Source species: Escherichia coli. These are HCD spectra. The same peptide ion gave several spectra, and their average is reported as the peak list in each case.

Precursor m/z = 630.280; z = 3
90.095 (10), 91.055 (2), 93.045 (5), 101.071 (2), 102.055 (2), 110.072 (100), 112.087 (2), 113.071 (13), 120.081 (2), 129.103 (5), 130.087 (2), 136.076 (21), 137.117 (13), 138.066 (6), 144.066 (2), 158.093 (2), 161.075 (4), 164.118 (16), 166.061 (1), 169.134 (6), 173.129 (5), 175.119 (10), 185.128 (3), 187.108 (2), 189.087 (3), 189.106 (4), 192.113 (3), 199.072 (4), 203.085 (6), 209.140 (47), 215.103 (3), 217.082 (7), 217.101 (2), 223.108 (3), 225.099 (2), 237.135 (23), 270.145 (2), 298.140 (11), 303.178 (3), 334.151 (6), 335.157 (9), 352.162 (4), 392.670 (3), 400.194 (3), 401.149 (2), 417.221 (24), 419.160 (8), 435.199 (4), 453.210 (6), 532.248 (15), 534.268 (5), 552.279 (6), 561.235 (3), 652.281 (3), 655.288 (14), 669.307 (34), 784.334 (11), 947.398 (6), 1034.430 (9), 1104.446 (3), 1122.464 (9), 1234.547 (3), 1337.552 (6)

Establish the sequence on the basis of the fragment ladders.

At charge 3+, a precursor m/z of 630.280 gives a neutral mass of 1887.818 Da.

The y series goes from the C-terminus, and its starting value is water plus a proton (19.018):
y1 175.119: +156.101 = R
y2 303.178: +128.059 = Q
y3 417.221: +114.043 = N
y4 532.248: +115.027 = D
y5 669.307: +137.059 = H
y6 784.334: +115.027 = D
y7 947.398: +163.064 = Y
y8 1034.430: +87.032 = S
y10 1234.547: +200.117 = maybe L/I + S, or T + V; order not shown
y11 1337.552: +103.005 = C
Last y -> MH+ (whole peptide): 551.27 = a gap that this step does not resolve

From a start of one proton (1.007), the b ions read from the N-terminal end:
b2 237.135: +236.128 = maybe H + V; order not shown
b3 352.162: +115.027 = D
b4 453.210: +101.048 = T
b5 552.279: +99.069 = V
b6 655.288: +103.009 = C

Putting the steps together: [236.128 Da]DTVC[200.117 Da]SYDHDNQR. This is not a full sequence.

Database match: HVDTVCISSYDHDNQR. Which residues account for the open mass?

- HV: calculated 236.127, observed 236.128
- IS: calculated 200.116, observed 200.117
The whole peptide comes to 1887.817 Da, against 1887.818 measured.

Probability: 0.99
Fragment annotation:
101.07,immonium Q
110.07,immonium H
112.09,immonium R-NH3
136.08,immonium Y
158.09,y1-NH3
175.12,y1
187.11,VD-CO internal
189.09,DT-CO internal
189.11,CI-CO internal
199.07,DT-H2O internal
203.09,VC internal
209.14,a2
215.10,VD internal
217.08,DT internal
217.10,CI internal
237.14,b2
303.18,y2
334.15,b3-H2O
335.16,y5++
352.16,b3
392.67,y6++
400.19,y3-NH3
417.22,y3
419.16,DTVC internal
435.20,b4-H2O
453.21,b4
532.25,y4
534.27,b5-H2O
552.28,b5
561.24,y9++
652.28,y5-NH3
655.29,b6
669.31,y5
784.33,y6
947.40,y7
1034.43,y8
1234.55,y10
1337.55,y11